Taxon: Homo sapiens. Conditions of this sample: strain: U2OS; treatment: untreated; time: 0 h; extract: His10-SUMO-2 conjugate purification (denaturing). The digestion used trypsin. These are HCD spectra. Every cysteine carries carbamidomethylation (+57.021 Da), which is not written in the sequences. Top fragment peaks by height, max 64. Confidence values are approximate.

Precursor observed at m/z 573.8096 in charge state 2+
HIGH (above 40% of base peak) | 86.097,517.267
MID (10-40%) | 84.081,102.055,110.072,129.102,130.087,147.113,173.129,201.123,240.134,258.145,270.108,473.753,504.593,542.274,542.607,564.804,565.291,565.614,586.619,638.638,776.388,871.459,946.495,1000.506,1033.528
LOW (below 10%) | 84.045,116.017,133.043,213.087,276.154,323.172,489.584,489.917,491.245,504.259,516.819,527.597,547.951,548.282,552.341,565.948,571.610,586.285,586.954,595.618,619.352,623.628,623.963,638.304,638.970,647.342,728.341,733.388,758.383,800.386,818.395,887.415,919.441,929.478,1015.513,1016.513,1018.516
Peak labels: 84.045: imm(E-H2O), 84.081: imm(K-NH3), 86.097: imm(L/I), 102.055: imm(E), 129.102: y1-H2O, 130.087: y1-NH3, 147.113: y1, 173.129: a2, 201.123: b2, 240.134: b3-H2O, 258.145: b3, 276.154: y2, 473.753: y8(2+), 491.245: y4, 517.267: y9(2+), 564.804: precursor-H2O(2+), 565.291: precursor-NH3(2+), 647.342: y5, 758.383: y6-H2O, 776.388: y6, 871.459: b8, 946.495: y8, 1000.506: b9, 1015.513: y9-H2O, 1016.513: y9-H2O+i, 1033.528: y9
Peptide: ISGLERSQEK
ID confidence: 99%
Modifications: none
Calculated mass: 1145.6041 Da
Precursor mass error: +0.5 ppm
Share of listed intensity explained: 63%
From protein: Autism susceptibility gene 2 protein (AUTS2, Q8WXX7)
Protein positions: 271-280
Protein's organism: Homo sapiens
Neutral mass: 1145.605 Da
Stretches of unproven order: S7-Q8